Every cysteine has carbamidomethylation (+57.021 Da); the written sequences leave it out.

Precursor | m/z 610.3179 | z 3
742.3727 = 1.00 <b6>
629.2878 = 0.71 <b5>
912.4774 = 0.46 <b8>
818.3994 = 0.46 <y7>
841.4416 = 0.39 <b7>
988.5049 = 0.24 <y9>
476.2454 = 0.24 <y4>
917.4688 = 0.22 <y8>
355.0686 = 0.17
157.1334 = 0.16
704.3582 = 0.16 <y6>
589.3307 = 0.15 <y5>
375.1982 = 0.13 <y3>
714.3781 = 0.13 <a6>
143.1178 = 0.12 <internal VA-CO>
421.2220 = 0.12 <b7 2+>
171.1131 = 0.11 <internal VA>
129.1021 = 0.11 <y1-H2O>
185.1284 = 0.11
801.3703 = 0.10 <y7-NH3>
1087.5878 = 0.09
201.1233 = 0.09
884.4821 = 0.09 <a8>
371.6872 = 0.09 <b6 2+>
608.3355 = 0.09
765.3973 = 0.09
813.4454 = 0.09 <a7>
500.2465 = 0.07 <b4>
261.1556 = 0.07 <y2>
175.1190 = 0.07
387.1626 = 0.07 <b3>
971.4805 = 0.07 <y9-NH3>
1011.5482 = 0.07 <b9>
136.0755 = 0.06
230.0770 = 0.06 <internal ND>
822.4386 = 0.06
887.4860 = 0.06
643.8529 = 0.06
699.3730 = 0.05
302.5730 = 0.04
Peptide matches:
- RDDLEIVAVNDLTNNK (99%)
PTMs: none | Elemental formula: C76H129N23O29 | Error: -0.4 ppm | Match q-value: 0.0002 | Source protein: Glyceraldehyde-3-phosphate dehydrogenase A (gapA, Q0RH05) | Residues: 26-41

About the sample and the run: The sample was sourced from Frankia alni. Sample details: strain: ACN14a. Protease used: trypsin. The instrument used was Q Exactive HF.